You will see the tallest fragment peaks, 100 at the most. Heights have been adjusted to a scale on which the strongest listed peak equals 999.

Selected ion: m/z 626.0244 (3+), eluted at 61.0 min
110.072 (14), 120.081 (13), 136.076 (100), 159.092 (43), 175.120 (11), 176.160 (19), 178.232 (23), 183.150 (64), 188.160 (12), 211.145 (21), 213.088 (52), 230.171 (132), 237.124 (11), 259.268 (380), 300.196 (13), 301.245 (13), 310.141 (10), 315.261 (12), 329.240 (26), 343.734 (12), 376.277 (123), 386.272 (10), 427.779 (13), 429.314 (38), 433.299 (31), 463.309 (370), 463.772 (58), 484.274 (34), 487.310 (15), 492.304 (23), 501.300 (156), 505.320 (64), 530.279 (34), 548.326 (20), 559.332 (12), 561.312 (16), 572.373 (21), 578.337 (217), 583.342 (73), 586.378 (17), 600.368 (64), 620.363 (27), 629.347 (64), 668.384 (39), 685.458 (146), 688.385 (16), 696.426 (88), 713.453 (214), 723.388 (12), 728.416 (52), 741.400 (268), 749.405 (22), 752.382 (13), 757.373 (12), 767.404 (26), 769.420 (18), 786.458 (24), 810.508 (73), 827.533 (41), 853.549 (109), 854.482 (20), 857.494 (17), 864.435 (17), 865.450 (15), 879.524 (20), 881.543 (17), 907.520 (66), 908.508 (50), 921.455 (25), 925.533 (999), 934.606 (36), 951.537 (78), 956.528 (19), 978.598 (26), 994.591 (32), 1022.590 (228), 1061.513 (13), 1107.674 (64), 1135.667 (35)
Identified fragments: imm Y = 136.08; internal LP-CO = 183.15; internal LP = 211.15; internal PD = 213.09; intact tag = 230.17; internal PDP = 310.14; y1+ = 376.28; b1+ = 386.27; y2+ = 463.31; b2-NH3+ = 484.27; b2+ = 501.30; b8-H2O++ = 559.33; y3-NH3+ = 561.31; a3+ = 572.37; y3+ = 578.34; b3-NH3+ = 583.34; b3+ = 600.37; a4+ = 685.46; y10++ = 688.39; b4-NH3+ = 696.43; b4+ = 713.45; y4-H2O+ = 723.39; y4+ = 741.40; b5+ = 810.51; y5+ = 854.48; b6-H2O+ = 907.52; b6-NH3+ = 908.51; b6+ = 925.53; y6+ = 951.54; a7+ = 994.59; b7+ = 1022.59; a8+ = 1107.67; b8+ = 1135.67
Best hit: (+229.16)-RDVLPDPIYN(+0.98)SK(+229.16)
Chance of being right: 0.99
Mods: a TMT 6/10/11-plex tag on the N-terminus, deamidation on N10 and a TMT 6/10/11-plex tag on K12; Formula: C79[13C]8H140N18[15N]2O25; Error: +0.3 ppm; Share of listed intensity explained: 71%; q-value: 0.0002; Organism: Bacillus subtilis; Observed mass: 1875.051 Da; Order not shown by the fragments: none

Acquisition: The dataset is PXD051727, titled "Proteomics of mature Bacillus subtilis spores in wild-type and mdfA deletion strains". The sample analysed here came from Bacillus subtilis PY79. The sample: strain: PY79; material: mature spores; extract: high pH reversed-phase peptide fraction; fraction: 3. Protease used: trypsin. The instrument used was Orbitrap Fusion.